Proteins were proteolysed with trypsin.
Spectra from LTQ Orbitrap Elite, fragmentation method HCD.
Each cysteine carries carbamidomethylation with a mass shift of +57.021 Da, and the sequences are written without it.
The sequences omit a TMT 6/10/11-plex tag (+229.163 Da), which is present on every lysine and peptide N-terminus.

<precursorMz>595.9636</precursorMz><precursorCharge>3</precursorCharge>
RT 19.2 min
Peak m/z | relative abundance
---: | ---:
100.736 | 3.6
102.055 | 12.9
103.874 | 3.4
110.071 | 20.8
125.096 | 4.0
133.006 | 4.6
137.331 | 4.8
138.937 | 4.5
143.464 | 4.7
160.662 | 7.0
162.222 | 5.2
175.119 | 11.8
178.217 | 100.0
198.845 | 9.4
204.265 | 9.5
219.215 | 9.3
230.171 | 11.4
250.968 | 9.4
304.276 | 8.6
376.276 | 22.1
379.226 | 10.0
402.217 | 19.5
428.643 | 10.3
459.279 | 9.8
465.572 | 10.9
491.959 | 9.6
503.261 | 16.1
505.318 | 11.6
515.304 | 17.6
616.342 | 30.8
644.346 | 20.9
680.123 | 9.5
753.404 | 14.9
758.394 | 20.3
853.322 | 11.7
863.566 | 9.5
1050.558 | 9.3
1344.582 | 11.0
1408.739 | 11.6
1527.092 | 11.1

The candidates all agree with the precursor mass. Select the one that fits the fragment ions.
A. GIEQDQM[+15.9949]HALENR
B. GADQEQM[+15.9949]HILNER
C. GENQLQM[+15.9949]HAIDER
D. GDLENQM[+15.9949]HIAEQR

Candidate D: GDLENQM[+15.9949]HIAEQR. Counting the matched b and y ions gives 1 for A, 1 for B, 1 for C and 8 for D.

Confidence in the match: 99%
Annotated peaks: 175.12 [y1]; 503.26 [y4]; 616.34 [y5]; 753.40 [y6]; 402.22 [b2]; 515.30 [b3]; 644.35 [b4]; 758.39 [b5]; 102.06 [imm(E)]; 110.07 [imm(H)]; 230.17 [whole tag]